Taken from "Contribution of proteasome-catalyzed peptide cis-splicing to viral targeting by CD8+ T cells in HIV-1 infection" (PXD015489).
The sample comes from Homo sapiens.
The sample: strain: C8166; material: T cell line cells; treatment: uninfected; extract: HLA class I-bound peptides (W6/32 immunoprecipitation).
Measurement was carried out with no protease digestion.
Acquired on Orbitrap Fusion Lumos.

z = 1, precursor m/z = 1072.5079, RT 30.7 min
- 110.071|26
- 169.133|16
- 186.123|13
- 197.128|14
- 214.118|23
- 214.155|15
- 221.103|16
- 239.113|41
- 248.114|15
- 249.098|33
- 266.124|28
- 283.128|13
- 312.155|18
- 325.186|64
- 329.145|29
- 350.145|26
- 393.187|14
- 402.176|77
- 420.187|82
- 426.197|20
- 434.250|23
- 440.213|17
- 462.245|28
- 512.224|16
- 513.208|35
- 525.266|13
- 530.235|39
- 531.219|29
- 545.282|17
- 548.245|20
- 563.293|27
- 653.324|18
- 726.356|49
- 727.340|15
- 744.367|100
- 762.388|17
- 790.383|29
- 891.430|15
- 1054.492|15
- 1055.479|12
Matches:
1. NVDPVQHTY (99%)
Modified residues: none | Elemental formula: C47H69N13O16 | Calculated monoisotopic mass: 1071.4985 Da | Mass error: +2.0 ppm | Intensity explained: 83% | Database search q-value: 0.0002 | Taxon: Homo sapiens | Observed mass: 1071.501 Da | Stretches of unproven order: N1-V2
Peak labels: 110.07 is imm H; 169.13 is int PV-CO; 186.12 is a2; 197.13 is int PV; 214.12 is b2; 221.10 is int HT-H2O; 239.11 is int HT; 266.12 is int QH; 283.13 is y2; 312.16 is int VDP; 325.19 is int PVQ; 329.15 is b3; 402.18 is y3-H2O; 420.19 is y3; 426.20 is b4; 440.21 is int DPVQ; 462.25 is int PVQH; 525.27 is b5; 530.24 is y4-H2O; 531.22 is y4-NH3; 548.25 is y4; 563.29 is int PVQHT; 653.32 is b6; 726.36 is y6-H2O; 727.34 is y6-NH3; 744.37 is y6; 762.39 is a7; 790.38 is b7; 891.43 is b8; 1054.49 is precursor-H2O; 1055.48 is precursor-NH3